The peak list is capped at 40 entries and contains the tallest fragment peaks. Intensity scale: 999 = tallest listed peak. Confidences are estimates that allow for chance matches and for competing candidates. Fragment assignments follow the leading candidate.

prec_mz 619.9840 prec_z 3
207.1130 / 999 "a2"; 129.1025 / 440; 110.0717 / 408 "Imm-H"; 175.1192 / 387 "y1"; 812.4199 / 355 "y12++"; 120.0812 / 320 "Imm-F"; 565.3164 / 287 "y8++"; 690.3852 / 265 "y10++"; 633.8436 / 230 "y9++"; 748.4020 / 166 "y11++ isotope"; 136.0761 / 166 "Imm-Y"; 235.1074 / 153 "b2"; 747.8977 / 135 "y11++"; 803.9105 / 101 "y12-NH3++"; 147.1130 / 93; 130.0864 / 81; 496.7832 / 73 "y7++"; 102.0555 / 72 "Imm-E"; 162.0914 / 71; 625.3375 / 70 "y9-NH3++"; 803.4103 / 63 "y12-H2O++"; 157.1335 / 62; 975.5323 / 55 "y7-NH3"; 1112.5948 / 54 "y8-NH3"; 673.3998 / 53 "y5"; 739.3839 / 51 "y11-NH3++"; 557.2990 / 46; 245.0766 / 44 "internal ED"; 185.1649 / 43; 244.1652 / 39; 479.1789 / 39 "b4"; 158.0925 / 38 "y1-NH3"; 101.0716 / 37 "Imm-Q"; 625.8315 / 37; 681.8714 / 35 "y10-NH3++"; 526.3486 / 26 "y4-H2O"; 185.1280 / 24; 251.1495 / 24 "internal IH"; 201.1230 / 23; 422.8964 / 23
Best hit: SFEDIHHYREQIKR
ID confidence: almost certain, 99%
Precursor error: +1.1 ppm
Backbone bonds with an ion: 8 of 13
Protein's organism: Homo sapiens

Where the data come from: The sample under study is from Homo sapiens. Conditions of this sample: material: primary fibroblasts; treatment: untreated control; extract: cytoplasmic fraction; method: LC-MS/MS data-dependent, Q Exactive, label-free. The peptides result from digestion with trypsin. The fragmentation method was HCD.